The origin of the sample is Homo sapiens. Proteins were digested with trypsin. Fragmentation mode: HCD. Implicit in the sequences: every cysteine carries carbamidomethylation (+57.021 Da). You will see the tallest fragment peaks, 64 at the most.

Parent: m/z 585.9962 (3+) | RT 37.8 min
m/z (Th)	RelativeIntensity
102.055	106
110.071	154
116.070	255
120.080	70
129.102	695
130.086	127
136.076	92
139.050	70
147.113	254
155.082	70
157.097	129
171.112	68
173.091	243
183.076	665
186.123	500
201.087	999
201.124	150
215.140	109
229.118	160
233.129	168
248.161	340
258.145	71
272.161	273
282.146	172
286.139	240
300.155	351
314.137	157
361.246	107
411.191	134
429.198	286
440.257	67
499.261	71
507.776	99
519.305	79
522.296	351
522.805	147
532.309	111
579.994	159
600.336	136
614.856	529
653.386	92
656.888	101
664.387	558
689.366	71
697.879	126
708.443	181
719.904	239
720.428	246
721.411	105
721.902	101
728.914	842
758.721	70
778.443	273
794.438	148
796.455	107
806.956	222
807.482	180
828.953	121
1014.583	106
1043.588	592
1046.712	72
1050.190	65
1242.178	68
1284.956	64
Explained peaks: b2 at 201.087; y13^2+ at 728.914; y1-H2O at 129.102; b2-H2O at 183.076; y9 at 1043.588; y12^2+ at 664.387; y11^2+ at 614.856; internal GK at 186.123; b3 at 300.155; y9^2+ at 522.296; y2 at 248.161; b4 at 429.198; a3 at 272.161; y14^2+ at 778.443; a1 at 116.070; y1 at 147.113; a2 at 173.091; internal GVE at 286.139; y13-H2O^2+ at 719.904; y15^2+ at 806.956; b3-H2O at 282.146; internal VE at 229.118; parent-H2O^3+ at 579.994; immonium H at 110.071; internal TV at 201.124; b4-H2O at 411.191; internal GV at 157.097; y1-NH3 at 130.086; internal LT at 215.140; y3 at 361.246; immonium E at 102.055; b13-H2O^2+ at 689.366; immonium F at 120.080
Possible sequences:
1. [Acetyl]-TGVEVGKPTHFTVLTK - 0.90
Matched intensity: 76%; Backbone bonds with an ion: 9 of 15; Organism: Homo sapiens; Measured neutral mass: 1754.967 Da; Order not fixed by the main ion series: G6-K7, P8-V13